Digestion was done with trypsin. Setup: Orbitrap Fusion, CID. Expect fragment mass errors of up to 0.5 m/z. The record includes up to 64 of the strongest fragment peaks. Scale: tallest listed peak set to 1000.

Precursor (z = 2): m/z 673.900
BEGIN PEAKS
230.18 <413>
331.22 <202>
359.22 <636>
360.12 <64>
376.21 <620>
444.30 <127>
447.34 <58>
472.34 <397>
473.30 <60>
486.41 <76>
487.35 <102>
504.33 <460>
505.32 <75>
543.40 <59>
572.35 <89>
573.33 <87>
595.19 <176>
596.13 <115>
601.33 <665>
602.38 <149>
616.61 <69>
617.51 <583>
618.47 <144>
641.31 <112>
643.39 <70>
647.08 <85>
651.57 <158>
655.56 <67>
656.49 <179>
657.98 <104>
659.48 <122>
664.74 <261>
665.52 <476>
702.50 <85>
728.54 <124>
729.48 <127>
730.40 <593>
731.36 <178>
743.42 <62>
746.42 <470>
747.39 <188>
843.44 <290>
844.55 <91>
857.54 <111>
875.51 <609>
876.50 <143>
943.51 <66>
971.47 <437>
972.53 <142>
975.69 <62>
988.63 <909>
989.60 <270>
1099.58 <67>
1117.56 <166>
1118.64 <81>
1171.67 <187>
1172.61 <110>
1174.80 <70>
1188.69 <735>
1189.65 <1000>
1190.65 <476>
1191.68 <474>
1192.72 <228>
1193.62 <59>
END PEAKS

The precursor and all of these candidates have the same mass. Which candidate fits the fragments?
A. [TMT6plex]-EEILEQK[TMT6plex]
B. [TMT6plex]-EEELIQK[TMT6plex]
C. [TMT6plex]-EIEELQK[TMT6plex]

Choose C, [TMT6plex]-EIEELQK[TMT6plex]. b and y ions with a match: 8 for A, 8 for B and 12 for C.

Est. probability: 0.99
Identified fragments: 376.21 = y1, 504.33 = y2, 617.51 = y3, 746.42 = y4, 875.51 = y5, 988.63 = y6, 359.22 = b1, 472.34 = b2, 601.33 = b3, 730.40 = b4, 843.44 = b5, 971.47 = b6, 487.35 = y2-NH3, 728.54 = y4-H2O, 729.48 = y4-NH3, 857.54 = y5-H2O, 331.22 = a1, 444.30 = a2, 943.51 = a6, 664.74 = prec-H2O 2+, 360.12 = b1 isotope, 473.30 = b2 isotope, 505.32 = y2 isotope, 602.38 = b3 isotope, 618.47 = y3 isotope, 731.36 = b4 isotope, 747.39 = y4 isotope, 844.55 = b5 isotope, 876.50 = y5 isotope, 972.53 = b6 isotope, 989.60 = y6 isotope